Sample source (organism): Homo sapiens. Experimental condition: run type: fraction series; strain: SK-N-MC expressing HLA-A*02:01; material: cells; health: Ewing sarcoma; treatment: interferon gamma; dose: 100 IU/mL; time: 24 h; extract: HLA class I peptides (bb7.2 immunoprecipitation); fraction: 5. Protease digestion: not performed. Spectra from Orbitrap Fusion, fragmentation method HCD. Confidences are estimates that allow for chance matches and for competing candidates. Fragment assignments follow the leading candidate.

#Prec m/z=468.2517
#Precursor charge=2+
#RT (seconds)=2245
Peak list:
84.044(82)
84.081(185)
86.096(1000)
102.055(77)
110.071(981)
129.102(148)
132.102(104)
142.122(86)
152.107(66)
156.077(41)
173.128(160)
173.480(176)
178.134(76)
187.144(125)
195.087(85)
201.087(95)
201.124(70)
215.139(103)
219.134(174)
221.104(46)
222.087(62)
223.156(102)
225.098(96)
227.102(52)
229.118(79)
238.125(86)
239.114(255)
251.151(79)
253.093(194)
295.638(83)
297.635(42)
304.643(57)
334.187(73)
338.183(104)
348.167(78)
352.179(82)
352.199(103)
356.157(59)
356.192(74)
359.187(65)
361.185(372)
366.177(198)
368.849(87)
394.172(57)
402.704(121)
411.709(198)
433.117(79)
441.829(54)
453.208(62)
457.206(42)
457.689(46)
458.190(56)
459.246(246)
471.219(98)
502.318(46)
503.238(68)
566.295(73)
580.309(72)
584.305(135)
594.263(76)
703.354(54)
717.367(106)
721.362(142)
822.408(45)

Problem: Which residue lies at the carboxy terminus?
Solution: The residue is leucine or isoleucine (L/I).

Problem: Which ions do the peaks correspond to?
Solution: {"y1 +L": 132.102, "y2 +S": 219.134, "y3 +H": 356.192, "y4 +D": 471.219, "y5 +I": 584.305, "y6 +H": 721.362, "y6++": 361.185, "y7 +T": 822.408, "y7++": 411.709, "b2 +LT": 215.139, "b3 +H": 352.199, "b5 +ID": 580.309, "b6 +H": 717.367, "b6++": 359.187, "b7++ +S": 402.704, "y2-H2O": 201.124, "y3-H2O": 338.183, "y4-H2O": 453.208, "y5-H2O": 566.295, "y6-H2O": 703.354, "y6-H2O++": 352.179, "b3-H2O": 334.187, "a2": 187.144, "p-H2O++": 459.246, "int TH-H2O": 221.104, "int HI-CO": 223.156, "int HS": 225.098, "int ID": 229.118, "int TH": 239.114, "int HI": 251.151, "int DH": 253.093, "int HID": 366.177, "int HIDH": 503.238, "L/I immonium": 86.096, "H immonium": 110.071}

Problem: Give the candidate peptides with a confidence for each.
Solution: LTHIDHSL (prob. 0.99)